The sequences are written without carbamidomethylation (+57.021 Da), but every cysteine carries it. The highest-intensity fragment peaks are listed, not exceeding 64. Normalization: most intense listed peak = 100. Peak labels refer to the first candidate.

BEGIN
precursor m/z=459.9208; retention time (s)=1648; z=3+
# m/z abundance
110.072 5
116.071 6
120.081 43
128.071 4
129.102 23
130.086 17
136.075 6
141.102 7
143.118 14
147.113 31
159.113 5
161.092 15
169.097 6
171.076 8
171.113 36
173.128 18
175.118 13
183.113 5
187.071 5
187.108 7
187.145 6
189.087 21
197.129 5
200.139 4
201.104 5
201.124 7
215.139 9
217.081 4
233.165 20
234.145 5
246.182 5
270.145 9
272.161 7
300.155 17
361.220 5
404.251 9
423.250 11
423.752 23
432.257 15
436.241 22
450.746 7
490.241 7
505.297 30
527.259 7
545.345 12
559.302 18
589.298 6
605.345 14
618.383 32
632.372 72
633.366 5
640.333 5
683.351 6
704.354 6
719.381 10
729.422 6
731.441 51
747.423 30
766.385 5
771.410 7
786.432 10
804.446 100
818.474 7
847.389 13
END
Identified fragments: 147.113: y1, 545.345: y4, 632.372: y5, 731.441: y6, 559.302: y11(2+), 129.102: y1-H2O, 130.086: y1-NH3, 200.139: y3-NH3(2+), 233.165: a2, 120.081: immonium F
Sequences that fit: {"FIGGSGQVSERIK": "high"}
Modified residues: none
Molecular formula: C60H100N18O19
Calculated monoisotopic mass: 1376.7412 Da
Precursor error: -0.5 ppm
Matched intensity: 31%
Bonds covered: 5 of 12
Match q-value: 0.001
Source protein: Amine oxidase [flavin-containing] B (Maob, Q8BW75)
Residues: 210-222
Precursor neutral mass: 1376.741 Da
Residues the ladder does not order: F1-I2, G3-Q7, E10-I12

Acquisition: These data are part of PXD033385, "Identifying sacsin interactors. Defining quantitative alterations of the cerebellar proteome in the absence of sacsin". The study's record names Homo sapiens and Mus musculus. Conditions of this sample: strain: C57BL/6; material: cerebellum; genotype: Sacs knockout; extract: whole tissue lysate (8 M urea); method: Orbitrap Exploris 480. Cleaved with trypsin. Fragmented using HCD.